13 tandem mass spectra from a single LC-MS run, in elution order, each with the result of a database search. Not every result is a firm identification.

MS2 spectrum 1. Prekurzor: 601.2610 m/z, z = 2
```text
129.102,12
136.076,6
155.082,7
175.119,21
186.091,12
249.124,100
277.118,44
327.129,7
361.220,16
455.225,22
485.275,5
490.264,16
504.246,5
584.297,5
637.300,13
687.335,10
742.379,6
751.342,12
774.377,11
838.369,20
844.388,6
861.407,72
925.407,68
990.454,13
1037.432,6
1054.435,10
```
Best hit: FESSNM(ox)ESVR, probability 0.99
Elemental formula: C48H76N14O20S
Calculated mass: 1200.5081 Da
Mass error: -0.5 ppm
Bonds covered: 8 of 9
Protein's organism: Ramazzottius varieornatus
Neutral mass: 1200.507 Da
Residues whose order the peaks leave open: S8-V9
Ion assignments:
175.119: y1
249.124: a2
277.118: b2
361.220: y3
490.264: y4
637.300: y5
751.342: y6
774.377: y7-CH4SO
838.369: y7
861.407: y8-CH4SO
925.407: y8
990.454: y9-CH4SO
1037.432: y9-NH3
1054.435: y9

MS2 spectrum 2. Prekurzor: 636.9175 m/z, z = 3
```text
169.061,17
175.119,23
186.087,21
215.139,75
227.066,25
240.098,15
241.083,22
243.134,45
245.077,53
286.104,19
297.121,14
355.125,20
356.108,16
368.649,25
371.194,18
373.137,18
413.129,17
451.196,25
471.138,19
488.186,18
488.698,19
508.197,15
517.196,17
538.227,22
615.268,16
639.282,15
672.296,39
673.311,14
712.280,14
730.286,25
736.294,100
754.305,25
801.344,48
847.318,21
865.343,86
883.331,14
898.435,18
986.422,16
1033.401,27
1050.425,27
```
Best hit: no reliable match
Neutral mass: 1907.731 Da

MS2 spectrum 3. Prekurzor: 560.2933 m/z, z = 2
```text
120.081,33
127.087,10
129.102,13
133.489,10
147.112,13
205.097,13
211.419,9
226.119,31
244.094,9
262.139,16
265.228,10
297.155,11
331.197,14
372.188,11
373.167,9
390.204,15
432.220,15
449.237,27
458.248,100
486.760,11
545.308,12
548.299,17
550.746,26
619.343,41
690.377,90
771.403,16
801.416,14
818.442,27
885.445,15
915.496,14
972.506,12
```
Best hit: FGPQAAVSGSAK, probability 0.99
Elemental formula: C49H78N14O16
Calculated mass: 1118.5720 Da
Mass error: +0.0 ppm
Bonds covered: 8 of 11
Protein's organism: Ramazzottius varieornatus
Neutral mass: 1118.572 Da
Residues whose order the peaks leave open: S8-A11
Ion assignments:
120.081: imm. F
129.102: y1-H2O
147.112: y1
205.097: b2
226.119: internal PQ
297.155: internal PQA
449.237: y5
458.248: y10++
486.760: y11++
548.299: y6
619.343: y7
690.377: y8
801.416: y9-NH3
818.442: y9
915.496: y10
972.506: y11

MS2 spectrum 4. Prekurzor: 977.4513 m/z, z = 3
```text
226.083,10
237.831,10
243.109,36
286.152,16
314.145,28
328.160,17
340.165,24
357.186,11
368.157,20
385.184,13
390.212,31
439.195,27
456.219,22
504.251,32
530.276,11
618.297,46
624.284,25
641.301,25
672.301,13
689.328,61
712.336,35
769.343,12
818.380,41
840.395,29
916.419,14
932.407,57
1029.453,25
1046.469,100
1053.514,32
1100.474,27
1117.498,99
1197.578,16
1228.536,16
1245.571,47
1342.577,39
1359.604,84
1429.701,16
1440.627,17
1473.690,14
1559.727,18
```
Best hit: GQGAAAGQAGAGGVGSSSSINQANNEANNGGTR, probability 0.99
Elemental formula: C112H184N44O49
Calculated mass: 2929.3259 Da
Mass error: +2.1 ppm
Bonds covered: 21 of 32
Protein's organism: Ramazzottius varieornatus
Neutral mass: 2929.332 Da
Residues whose order the peaks leave open: G1-G3, G7-Q8, G12-V14, G15-S16, S19-I20, G30-R33
Ion assignments:
226.083: b3-NH3
243.109: b3
286.152: a4
314.145: b4
328.160: internal QGAA
357.186: a5
368.157: b5-NH3
385.184: b5
390.212: y4
439.195: b6-NH3
456.219: b6
504.251: y5
618.297: y6
624.284: b8-NH3
641.301: b8
672.301: y7-NH3
689.328: y7
712.336: b9
769.343: b10
818.380: y8
840.395: b11
932.407: y9
1029.453: y10-NH3
1046.469: y10
1053.514: b14
1100.474: y11-NH3
1117.498: y11
1197.578: b16
1228.536: y12-NH3
1245.571: y12
1342.577: y13-NH3
1359.604: y13
1440.627: b19-H2O
1559.727: y15

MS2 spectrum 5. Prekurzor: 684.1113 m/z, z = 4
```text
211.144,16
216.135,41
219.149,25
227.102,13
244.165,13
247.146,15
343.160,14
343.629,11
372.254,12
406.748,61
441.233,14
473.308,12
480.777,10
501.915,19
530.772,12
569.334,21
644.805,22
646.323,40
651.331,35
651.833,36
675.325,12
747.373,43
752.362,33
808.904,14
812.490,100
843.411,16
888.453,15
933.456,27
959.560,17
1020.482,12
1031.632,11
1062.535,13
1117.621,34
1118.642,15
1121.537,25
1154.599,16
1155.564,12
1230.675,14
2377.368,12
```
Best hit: SKPLPSPHAEQEW(ox)ISAFPEITKPK, probability 0.35
Neutral mass: 2732.416 Da
Ion assignments:
211.144: internal PL
216.135: b2
227.102: internal PE
244.165: y2
372.254: y3
406.748: y7++
441.233: internal PEIT
473.308: y4
501.915: b13+++
569.334: internal PEITK
651.331: b12++
651.833: b12++ M+1
752.362: b13++
808.904: b14++
812.490: y7
843.411: b15-H2O++
959.560: y8
1062.535: y18++
1117.621: y10
1154.599: y20++
1155.564: b11-NH3

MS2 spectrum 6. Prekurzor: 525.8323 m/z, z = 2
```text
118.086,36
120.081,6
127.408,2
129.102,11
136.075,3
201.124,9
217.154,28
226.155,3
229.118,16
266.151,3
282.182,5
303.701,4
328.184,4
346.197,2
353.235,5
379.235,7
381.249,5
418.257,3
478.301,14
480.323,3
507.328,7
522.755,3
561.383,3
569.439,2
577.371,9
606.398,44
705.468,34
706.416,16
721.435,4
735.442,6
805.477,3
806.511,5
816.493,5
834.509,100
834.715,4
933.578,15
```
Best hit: KPPALVVEVV, probability 0.99
Elemental formula: C50H87N11O13
Calculated mass: 1049.6485 Da
Mass error: +1.5 ppm
Bonds covered: 6 of 9
Protein's organism: Ramazzottius varieornatus
Neutral mass: 1049.650 Da
Residues whose order the peaks leave open: K1-P2, P3-L5
Ion assignments:
118.086: y1
201.124: internal VE-CO
217.154: y2
226.155: b2
229.118: internal VE
266.151: internal PPA
282.182: internal PAL
303.701: b6++
328.184: y3-H2O
346.197: y3
353.235: b7++
379.235: internal PPAL
381.249: internal PALV
478.301: internal PPALV
507.328: b5
577.371: internal PPALVV
606.398: b6
705.468: b7
806.511: a8
816.493: b8-H2O
834.509: b8
933.578: b9

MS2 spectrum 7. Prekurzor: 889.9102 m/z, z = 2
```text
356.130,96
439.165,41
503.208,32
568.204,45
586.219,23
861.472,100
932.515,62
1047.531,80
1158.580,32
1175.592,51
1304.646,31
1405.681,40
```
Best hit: EPM(ox)TEQDAPFEEVLK, probability 0.85
Elemental formula: C77H119N17O29S
Calculated mass: 1777.8080 Da
Mass error: -1.2 ppm
Bonds covered: 6 of 14
Protein's organism: Ramazzottius varieornatus
Neutral mass: 1777.806 Da
Residues whose order the peaks leave open: E1-M3, P9-K15
Ion assignments:
356.130: b3-H2O
586.219: b5-H2O
861.472: y7
932.515: y8
1047.531: y9
1158.580: y10-NH3
1175.592: y10
1304.646: y11
1405.681: y12

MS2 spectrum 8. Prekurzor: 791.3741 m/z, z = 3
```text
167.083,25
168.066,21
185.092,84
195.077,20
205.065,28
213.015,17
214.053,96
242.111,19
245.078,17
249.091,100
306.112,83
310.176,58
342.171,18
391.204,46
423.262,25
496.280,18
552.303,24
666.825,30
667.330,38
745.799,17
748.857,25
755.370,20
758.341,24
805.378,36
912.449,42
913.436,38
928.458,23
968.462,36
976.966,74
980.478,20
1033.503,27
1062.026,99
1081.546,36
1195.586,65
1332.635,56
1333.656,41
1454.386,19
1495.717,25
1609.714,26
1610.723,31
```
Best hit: TM(ox)GIETINYHNTDVVDELYK isolated at M+1, probability 0.99
Elemental formula: C103H159N25O37S
Calculated mass: 2370.1049 Da
Bonds covered: 13 of 19
Protein's organism: Ramazzottius varieornatus
Neutral mass: 2371.100 Da (M+1 peak)
Residues whose order the peaks leave open: T1-M2, T6-I7, T12-V15, Y19-K20
Ion assignments:
185.092: b2-CH4SO
205.065: internal M(ox)G
245.078: internal DE
249.091: b2
306.112: b3
310.176: y2
423.262: y3
552.303: y4
666.825: y11++
667.330: y5
805.378: y13++
912.449: y15++
968.462: y16-NH3++
976.966: y16++
1033.503: y17++
1062.026: y18++
1081.546: y9
1195.586: y10
1332.635: y11
1495.717: y12

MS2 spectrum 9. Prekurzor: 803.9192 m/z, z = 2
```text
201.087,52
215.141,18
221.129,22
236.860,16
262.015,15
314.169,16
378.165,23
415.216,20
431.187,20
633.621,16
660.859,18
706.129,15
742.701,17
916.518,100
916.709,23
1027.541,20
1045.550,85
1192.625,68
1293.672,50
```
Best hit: AEITFELPTESTIR, probability 0.90
Elemental formula: C71H115N17O25
Calculated mass: 1605.8250 Da
Mass error: -0.7 ppm
Bonds covered: 5 of 13
Protein's organism: Ramazzottius varieornatus
Neutral mass: 1605.824 Da
Residues whose order the peaks leave open: A1-E2, L7-R14
Ion assignments:
201.087: b2
215.141: internal IT
314.169: b3
378.165: internal TFE
415.216: b4
916.518: y8
1027.541: y9-H2O
1045.550: y9
1192.625: y10
1293.672: y11

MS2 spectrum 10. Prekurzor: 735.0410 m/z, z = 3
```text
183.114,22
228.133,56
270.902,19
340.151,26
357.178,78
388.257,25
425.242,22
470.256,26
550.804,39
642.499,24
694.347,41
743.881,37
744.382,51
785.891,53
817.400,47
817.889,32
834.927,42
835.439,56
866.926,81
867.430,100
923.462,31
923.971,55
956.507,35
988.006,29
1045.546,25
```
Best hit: LNEIVM(ox)VGDDVRDDVQGALK isolated at M+1, probability 0.90
Elemental formula: C92H156N26O34S
Calculated mass: 2201.0998 Da
Bonds covered: 8 of 19
Protein's organism: Ramazzottius varieornatus
Neutral mass: 2202.101 Da (M+1 peak)
Residues whose order the peaks leave open: L1-N2, G8-D10, V11-Q16, G17-K20
Ion assignments:
228.133: b2
340.151: b3-NH3
357.178: b3
388.257: y4
470.256: b4
550.804: y10++
694.347: y13++
743.881: y14++
744.382: y14++ M+1
817.400: y15++
866.926: y16++
867.430: y16++ M+1
923.462: y17++
923.971: y17++ M+1
988.006: y18++

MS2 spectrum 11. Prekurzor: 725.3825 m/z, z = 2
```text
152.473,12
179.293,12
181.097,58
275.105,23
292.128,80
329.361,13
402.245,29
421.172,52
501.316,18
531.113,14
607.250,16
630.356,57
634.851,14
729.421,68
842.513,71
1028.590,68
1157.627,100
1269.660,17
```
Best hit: YQEWLVEVGIGR isolated at M+1, probability 0.99
Elemental formula: C67H101N17O19
Calculated mass: 1447.7460 Da
Bonds covered: 7 of 11
Protein's organism: Ramazzottius varieornatus
Neutral mass: 1448.750 Da (M+1 peak)
Residues whose order the peaks leave open: Y1-Q2, G9-R12
Ion assignments:
275.105: b2-NH3
292.128: b2
402.245: y4
421.172: b3
501.316: y5
607.250: b4
630.356: y6
729.421: y7
842.513: y8
1028.590: y9
1157.627: y10

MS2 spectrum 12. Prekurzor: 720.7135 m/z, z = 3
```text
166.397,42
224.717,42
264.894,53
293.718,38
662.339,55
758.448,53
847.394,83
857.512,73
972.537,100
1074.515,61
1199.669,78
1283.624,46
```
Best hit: APVETYADIGGLDVQIQEIK isolated at M+1, probability 0.90
Elemental formula: C96H155N23O33
Calculated mass: 2158.1158 Da
Bonds covered: 6 of 19
Neutral mass: 2159.119 Da (M+1 peak)
Residues whose order the peaks leave open: A1-D8, Q15-K20
Ion assignments:
758.448: y6
847.394: b8
857.512: y7
972.537: y8
1074.515: b11
1199.669: y11

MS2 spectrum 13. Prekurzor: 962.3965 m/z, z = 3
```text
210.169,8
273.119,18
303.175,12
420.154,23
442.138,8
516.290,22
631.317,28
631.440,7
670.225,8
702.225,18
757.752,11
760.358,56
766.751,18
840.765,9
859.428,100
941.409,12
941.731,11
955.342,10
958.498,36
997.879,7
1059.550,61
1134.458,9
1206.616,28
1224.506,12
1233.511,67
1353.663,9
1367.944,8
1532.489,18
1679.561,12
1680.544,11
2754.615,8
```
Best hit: SGQM(ox)PTSDDTDDDEFFTVVEDNVAGR with a sodium ion in place of a proton (+21.982 Da) (unlocalised), probability 0.40
Neutral mass: 2884.168 Da
Ion assignments:
273.119: b3
303.175: y3
420.154: b4
516.290: y5
631.317: y6
760.358: y7
859.428: y8
958.498: y9
1059.550: y10
1134.458: y20++
1206.616: y11
1224.506: y22-H2O++
1233.511: y22++
1353.663: y12
1532.489: b14
1679.561: b15

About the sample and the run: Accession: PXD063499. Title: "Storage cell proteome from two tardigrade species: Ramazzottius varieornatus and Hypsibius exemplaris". Species listed for the study: Ramazzottius varieornatus and Hypsibius exemplaris. Sample details: material: storage cells; treatment: starved 48 h. The protease here was trypsin. The mass spectrometer used was Orbitrap Exploris 480, with HCD as the fragmentation method.